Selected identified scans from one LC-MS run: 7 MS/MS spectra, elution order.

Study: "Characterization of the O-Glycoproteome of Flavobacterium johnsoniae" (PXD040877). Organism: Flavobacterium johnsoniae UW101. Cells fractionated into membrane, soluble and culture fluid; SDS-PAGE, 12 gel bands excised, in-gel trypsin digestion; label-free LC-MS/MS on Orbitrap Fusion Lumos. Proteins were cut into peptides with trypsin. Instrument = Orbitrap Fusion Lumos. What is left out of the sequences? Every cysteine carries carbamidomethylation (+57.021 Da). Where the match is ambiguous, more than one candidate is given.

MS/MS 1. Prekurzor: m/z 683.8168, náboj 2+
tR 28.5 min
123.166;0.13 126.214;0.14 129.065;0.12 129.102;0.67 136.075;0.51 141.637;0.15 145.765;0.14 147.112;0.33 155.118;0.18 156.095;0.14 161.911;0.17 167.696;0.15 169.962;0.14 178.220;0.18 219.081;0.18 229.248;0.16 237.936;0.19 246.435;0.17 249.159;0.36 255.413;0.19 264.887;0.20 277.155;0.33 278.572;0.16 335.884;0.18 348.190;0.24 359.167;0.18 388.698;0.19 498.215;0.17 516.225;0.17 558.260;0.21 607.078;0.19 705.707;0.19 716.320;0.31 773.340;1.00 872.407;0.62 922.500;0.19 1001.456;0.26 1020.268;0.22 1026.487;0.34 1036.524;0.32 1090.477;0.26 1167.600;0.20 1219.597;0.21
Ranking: {"LYAM(ox)VGPEGEER": "90%"}
Interpreted peaks:
136.075 → imm. Y
249.159 → a(2)
277.155 → b(2)
348.190 → b(3)
716.320 → y(6)
773.340 → y(7)
872.407 → y(8)
1026.487 → y(10)-64
1090.477 → y(10)

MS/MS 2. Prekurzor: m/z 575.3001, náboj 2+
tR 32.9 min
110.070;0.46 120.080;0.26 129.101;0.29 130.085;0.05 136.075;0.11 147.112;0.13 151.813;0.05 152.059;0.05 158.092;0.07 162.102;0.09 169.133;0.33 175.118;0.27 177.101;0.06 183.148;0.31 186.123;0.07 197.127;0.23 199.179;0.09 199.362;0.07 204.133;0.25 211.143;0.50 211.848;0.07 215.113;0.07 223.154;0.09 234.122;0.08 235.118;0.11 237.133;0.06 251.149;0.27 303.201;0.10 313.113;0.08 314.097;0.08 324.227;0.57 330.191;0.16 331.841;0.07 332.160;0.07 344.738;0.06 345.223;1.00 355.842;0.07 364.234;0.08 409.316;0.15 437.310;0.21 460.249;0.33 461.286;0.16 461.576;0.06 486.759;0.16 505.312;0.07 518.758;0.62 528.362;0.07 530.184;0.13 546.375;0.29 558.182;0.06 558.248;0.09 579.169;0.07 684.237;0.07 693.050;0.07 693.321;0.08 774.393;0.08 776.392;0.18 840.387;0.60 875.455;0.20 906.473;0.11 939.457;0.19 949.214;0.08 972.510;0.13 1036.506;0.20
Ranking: {"IPVFM(ox)NEVGK": "99%"}
Interpreted peaks:
120.080 → imm. F
129.101 → y(1)-18
130.085 → y(1)-17
147.112 → y(1)
183.148 → a(2)
186.123 → y(2)-18
204.133 → y(2)
211.143 → b(2)
303.201 → y(3)
486.759 → y(9)-64(2+)
518.758 → y(9)(2+)
693.321 → y(6)
776.392 → y(7)-64
840.387 → y(7)
875.455 → y(8)-64
939.457 → y(8)
972.510 → y(9)-64
1036.506 → y(9)

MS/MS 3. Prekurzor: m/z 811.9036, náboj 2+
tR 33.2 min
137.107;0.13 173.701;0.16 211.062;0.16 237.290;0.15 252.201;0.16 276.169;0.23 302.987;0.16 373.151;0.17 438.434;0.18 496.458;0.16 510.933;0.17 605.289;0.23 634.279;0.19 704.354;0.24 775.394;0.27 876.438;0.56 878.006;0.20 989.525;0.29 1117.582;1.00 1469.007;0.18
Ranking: {"DDFKGALTAVDQQSK": "90%"}
Interpreted peaks:
276.169 → int. FK
605.289 → y(5)
634.279 → b(6)
704.354 → y(6)
775.394 → y(7)
876.438 → y(8)
989.525 → y(9)
1117.582 → y(11)

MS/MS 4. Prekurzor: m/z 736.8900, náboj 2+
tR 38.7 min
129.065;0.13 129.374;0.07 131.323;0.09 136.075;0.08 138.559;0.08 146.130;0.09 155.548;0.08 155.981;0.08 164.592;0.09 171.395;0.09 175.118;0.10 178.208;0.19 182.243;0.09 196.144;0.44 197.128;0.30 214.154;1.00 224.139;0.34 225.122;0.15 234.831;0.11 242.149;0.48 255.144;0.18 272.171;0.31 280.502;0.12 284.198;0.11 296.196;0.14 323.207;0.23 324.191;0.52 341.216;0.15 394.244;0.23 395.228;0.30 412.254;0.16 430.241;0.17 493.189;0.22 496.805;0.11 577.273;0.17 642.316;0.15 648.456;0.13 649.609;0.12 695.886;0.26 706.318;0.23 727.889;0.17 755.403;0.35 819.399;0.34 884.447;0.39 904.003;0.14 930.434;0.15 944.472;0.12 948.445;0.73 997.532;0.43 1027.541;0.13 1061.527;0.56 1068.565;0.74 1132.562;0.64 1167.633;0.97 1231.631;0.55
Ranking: {"QIVALEIEM(ox)SAPR": "99%"}
Interpreted peaks:
175.118 → y(1)
214.154 → a(2)
224.139 → b(2)-18
225.122 → b(2)-17
242.149 → b(2)
255.144 → y(2)-17
272.171 → y(2)
284.198 → int. IVA
323.207 → b(3)-18
324.191 → b(3)-17
341.216 → b(3)
394.244 → b(4)-18
395.228 → b(4)-17
412.254 → b(4)
430.241 → y(4)
577.273 → y(5)
642.316 → y(6)-64
706.318 → y(6)
727.889 → p-18(2+)
755.403 → y(7)-64
819.399 → y(7)
884.447 → y(8)-64
930.434 → y(8)-18
948.445 → y(8)
997.532 → y(9)-64
1061.527 → y(9)
1068.565 → y(10)-64
1132.562 → y(10)
1167.633 → y(11)-64
1231.631 → y(11)

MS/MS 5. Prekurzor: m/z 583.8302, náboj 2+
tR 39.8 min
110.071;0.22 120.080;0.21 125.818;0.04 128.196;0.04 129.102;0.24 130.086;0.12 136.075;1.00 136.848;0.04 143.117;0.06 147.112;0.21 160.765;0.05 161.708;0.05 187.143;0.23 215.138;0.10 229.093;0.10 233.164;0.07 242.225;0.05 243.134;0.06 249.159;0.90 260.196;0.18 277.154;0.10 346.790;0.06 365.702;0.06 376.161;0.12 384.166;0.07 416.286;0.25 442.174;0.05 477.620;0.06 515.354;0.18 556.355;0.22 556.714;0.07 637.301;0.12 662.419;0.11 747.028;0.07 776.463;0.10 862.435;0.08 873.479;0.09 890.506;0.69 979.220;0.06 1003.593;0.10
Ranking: {"YINNFVGVLK": "99%"}
Interpreted peaks:
120.080 → imm. F
129.102 → y(1)-18
130.086 → y(1)-17
136.075 → imm. Y
147.112 → y(1)
229.093 → int. NN
249.159 → a(2)
260.196 → y(2)
277.154 → b(2)
376.161 → int. NNF
416.286 → y(4)
515.354 → y(5)
662.419 → y(6)
776.463 → y(7)
873.479 → y(8)-17
890.506 → y(8)
1003.593 → y(9)

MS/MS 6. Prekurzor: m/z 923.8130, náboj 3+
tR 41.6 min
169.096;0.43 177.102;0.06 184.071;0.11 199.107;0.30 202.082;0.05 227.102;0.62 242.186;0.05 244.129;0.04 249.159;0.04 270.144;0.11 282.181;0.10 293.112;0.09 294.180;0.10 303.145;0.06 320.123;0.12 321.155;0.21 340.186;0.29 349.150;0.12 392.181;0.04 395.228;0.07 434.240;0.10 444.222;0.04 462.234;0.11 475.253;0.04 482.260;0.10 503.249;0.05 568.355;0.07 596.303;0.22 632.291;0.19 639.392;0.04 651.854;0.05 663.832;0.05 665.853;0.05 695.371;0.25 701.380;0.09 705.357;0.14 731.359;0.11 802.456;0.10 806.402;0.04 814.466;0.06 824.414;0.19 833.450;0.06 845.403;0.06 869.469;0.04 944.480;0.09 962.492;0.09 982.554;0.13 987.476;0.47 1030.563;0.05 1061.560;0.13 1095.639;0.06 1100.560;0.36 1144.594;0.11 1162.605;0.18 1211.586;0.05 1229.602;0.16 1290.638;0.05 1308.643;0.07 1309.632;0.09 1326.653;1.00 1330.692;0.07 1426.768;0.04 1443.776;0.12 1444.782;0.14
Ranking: {"GSGFLKDKEVTPAIPEIYEVNSTFK": "99%"}
Interpreted peaks:
169.096 → int. PA
184.071 → b(3)-18
199.107 → int. TP
202.082 → b(3)
227.102 → int. PE
242.186 → int. LK
244.129 → int. KD
270.144 → int. TPA
282.181 → int. PAI
293.112 → int. YE
294.180 → y(2)
321.155 → a(4)
340.186 → int. IPE
349.150 → b(4)
392.181 → int. YEV
395.228 → y(3)
434.240 → a(5)
444.222 → b(5)-18
462.234 → b(5)
482.260 → y(4)
503.249 → int. PEIY
596.303 → y(5)
632.291 → int. PEIYE
663.832 → y(11)(2+)
665.853 → b(13)(2+)
695.371 → y(6)
705.357 → b(7)
731.359 → int. PEIYEV
806.402 → y(7)-18
824.414 → y(7)
833.450 → b(8)
944.480 → b(9)-18
962.492 → b(9)
987.476 → y(8)
1061.560 → b(10)
1100.560 → y(9)
1144.594 → b(21)(2+)
1162.605 → b(11)
1211.586 → y(10)-18
1229.602 → y(10)
1308.643 → y(11)-18
1309.632 → y(11)-17
1326.653 → y(11)
1330.692 → b(13)
1443.776 → b(14)
1444.782 → b(14)+i

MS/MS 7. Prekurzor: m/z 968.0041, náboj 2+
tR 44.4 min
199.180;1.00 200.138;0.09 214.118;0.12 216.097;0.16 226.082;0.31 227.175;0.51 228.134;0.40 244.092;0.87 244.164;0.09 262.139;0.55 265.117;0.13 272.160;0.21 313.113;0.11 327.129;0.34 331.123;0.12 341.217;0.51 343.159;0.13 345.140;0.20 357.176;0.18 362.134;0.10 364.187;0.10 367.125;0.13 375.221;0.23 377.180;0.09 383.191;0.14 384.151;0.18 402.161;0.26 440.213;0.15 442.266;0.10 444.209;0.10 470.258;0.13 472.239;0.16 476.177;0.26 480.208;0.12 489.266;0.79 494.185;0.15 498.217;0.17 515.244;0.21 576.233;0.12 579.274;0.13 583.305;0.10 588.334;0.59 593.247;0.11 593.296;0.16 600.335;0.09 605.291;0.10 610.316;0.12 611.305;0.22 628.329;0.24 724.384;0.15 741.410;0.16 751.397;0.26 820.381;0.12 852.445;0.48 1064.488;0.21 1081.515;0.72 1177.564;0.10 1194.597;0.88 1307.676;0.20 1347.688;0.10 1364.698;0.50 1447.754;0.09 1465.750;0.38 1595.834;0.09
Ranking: {"IINETGILNDTYVNLDK": "99%"}
Interpreted peaks:
199.180 → a(2)
200.138 → int. IN-28
214.118 → int. VN
216.097 → int. NE-28
226.082 → int. NE-18
227.175 → b(2)
228.134 → int. IN
244.092 → int. NE
262.139 → y(2)
265.117 → int. TY
272.160 → int. TGI
313.113 → int. NDT-18
327.129 → int. NET-18
331.123 → int. NDT
341.217 → b(3)
343.159 → int. LND
345.140 → int. NET
357.176 → int. INE
364.187 → int. TYV
375.221 → y(3)
377.180 → int. YVN
402.161 → int. NETG
442.266 → a(4)
444.209 → int. LNDT
470.258 → b(4)
472.239 → y(4)-17
489.266 → y(4)
494.185 → int. NDTY
588.334 → y(5)
600.335 → a(6)
610.316 → b(6)-18
611.305 → b(6)-17
628.329 → b(6)
724.384 → b(7)-17
741.410 → b(7)
751.397 → y(6)
852.445 → y(7)
1064.488 → y(9)-17
1081.515 → y(9)
1177.564 → y(10)-17
1194.597 → y(10)
1307.676 → y(11)
1347.688 → b(12)
1364.698 → y(12)
1465.750 → y(13)